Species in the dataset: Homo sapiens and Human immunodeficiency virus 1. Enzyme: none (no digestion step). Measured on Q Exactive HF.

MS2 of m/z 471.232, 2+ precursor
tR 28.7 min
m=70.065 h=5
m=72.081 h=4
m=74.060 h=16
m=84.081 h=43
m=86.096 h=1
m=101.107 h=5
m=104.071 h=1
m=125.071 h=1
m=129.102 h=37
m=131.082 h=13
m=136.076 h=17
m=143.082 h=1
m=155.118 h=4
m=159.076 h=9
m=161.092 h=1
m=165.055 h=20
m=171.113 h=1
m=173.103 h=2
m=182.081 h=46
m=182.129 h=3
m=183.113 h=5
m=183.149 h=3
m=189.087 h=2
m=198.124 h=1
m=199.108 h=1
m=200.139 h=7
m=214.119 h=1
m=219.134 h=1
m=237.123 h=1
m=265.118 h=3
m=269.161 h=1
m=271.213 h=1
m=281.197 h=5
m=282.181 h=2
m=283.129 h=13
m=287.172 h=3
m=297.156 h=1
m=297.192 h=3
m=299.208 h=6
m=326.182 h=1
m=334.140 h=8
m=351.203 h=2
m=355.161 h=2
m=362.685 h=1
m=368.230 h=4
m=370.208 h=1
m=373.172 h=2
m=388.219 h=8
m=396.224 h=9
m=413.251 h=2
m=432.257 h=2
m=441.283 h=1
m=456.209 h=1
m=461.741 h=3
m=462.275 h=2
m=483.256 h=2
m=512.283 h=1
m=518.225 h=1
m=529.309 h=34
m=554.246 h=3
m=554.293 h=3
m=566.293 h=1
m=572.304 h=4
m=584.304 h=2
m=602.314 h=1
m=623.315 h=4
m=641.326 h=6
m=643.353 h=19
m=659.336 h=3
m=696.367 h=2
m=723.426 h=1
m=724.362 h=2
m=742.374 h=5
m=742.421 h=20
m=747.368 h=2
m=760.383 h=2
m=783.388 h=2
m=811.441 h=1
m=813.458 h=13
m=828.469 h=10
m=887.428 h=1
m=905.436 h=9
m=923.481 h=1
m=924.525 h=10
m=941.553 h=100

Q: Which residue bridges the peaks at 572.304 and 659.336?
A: Spacing 87.032 -> serine (S), residue mass 87.032.

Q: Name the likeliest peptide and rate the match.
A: SAKTPSSTY (prob. 99%)

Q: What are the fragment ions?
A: 70.065 P immonium, 74.060 T immonium, 84.081 K-17 immonium, 101.107 K immonium, 131.082 a2, 136.076 Y immonium, 159.076 b2, 182.081 y1, 265.118 y2-18, 269.161 b3-18, 283.129 y2, 287.172 b3, 370.208 b4-18, 373.172 TPSS internal, 388.219 b4, 554.246 y5, 554.293 b6-18, 572.304 b6, 641.326 b7-18, 659.336 b7, 742.374 b8-18, 760.383 b8, 783.388 y7

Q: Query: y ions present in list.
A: y1, y2, y5 and y7.